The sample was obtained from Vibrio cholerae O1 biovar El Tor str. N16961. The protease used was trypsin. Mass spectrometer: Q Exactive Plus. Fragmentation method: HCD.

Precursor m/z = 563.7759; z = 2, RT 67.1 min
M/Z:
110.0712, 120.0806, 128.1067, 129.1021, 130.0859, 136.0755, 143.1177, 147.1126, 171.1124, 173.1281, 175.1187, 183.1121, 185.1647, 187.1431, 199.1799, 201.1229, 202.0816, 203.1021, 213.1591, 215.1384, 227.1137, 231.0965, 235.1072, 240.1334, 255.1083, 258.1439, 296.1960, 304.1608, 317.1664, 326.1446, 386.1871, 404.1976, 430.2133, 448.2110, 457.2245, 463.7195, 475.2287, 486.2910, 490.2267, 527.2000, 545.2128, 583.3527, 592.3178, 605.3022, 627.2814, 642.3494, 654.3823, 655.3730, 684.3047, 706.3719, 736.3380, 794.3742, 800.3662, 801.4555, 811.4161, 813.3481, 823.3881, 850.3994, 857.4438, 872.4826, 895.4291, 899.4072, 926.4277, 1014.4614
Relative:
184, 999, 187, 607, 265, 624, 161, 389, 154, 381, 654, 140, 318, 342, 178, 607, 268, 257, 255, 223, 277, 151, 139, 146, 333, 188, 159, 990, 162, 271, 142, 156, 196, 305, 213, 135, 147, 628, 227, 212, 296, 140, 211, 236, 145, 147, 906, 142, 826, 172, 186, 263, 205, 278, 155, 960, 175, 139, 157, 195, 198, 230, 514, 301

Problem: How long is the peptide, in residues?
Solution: It has 10 residues.

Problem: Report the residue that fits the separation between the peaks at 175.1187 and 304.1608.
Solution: Difference 129.0421, in line with glutamate (E) (residue mass 129.0426).

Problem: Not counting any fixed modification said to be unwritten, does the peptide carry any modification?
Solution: No, nothing to report.

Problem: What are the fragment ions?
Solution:
110.07	imm H
173.13	a2+
175.12	y1+
183.11	b2-H2O+
201.12	b2+
296.20	b3-H2O+
304.16	y2+
463.72	y8++
490.23	y4+
627.28	y5+
684.30	y6+
813.35	y7+
823.39	b8+
926.43	y8+

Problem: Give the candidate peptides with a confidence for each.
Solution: VTIEGHADER [almost certain, 99%]

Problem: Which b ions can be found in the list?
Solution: b2 and b8.

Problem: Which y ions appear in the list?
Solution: y1, y2, y4, y5, y6, y7 and y8.

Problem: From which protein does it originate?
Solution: Peptidoglycan-associated lipoprotein (pal, Q9KR12), residues 102 to 111.